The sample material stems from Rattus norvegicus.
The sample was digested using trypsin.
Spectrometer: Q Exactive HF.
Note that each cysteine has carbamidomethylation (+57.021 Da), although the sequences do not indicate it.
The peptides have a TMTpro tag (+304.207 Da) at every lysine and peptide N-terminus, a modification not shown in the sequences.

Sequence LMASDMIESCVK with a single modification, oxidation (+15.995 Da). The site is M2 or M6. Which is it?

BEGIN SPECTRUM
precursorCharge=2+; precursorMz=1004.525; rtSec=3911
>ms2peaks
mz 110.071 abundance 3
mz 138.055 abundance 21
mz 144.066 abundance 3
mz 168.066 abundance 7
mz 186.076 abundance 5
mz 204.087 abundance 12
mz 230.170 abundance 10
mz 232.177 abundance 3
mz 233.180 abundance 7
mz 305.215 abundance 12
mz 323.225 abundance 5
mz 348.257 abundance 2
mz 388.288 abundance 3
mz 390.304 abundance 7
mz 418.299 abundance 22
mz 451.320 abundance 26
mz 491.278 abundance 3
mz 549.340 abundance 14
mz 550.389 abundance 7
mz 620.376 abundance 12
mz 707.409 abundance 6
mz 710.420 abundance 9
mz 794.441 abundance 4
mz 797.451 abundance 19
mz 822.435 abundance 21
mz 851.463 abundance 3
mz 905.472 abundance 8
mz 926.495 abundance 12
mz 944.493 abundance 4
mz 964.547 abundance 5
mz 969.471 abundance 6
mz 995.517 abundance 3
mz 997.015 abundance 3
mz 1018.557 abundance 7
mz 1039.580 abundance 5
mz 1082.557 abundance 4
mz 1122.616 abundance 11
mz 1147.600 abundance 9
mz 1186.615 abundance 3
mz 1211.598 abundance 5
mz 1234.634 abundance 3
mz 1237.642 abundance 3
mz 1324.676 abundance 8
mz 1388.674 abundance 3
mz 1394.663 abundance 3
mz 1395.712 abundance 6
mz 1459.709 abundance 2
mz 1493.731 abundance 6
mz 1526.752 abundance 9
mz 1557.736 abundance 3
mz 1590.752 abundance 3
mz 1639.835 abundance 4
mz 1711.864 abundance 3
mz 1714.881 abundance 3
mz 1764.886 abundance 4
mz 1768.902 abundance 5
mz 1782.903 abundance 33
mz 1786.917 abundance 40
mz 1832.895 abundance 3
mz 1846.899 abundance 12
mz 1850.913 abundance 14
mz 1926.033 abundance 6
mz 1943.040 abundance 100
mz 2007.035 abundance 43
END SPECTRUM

M6 is the site: LMASDM(+15.99)IESCVK. M6, not M2, is consistent with b2 at 549.340, b3 at 620.376 and b5 at 822.435.

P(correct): 0.99
Fragment matches:
  451.320 y1
  418.299 b1
  822.435 b5
  797.451 y4
  549.340 b2
  305.215 whole tag
  926.495 y5
  620.376 b3
  1122.616 y7-CH4SO
  710.420 y3
  1526.752 y11-CH4SO
  1147.600 b8-CH4SO
  905.472 b6-CH4SO
  1324.676 y9-CH4SO
  550.389 y2
  390.304 a1
  1018.557 b7-CH4SO
  1493.731 b11-CH4SO
  707.409 b4
  969.471 b6
  1395.712 y10-CH4SO
  1039.580 y6
  1211.598 b8
  1082.557 b7
  794.441 a5
  1237.642 y8-CH4SO
  1186.615 y7
  1590.752 y11
  1234.634 b9-CH4SO
  1557.736 b11
  1394.663 b10-CH4SO
  995.517 precursor-H2O^2
  1388.674 y9
  1459.709 y10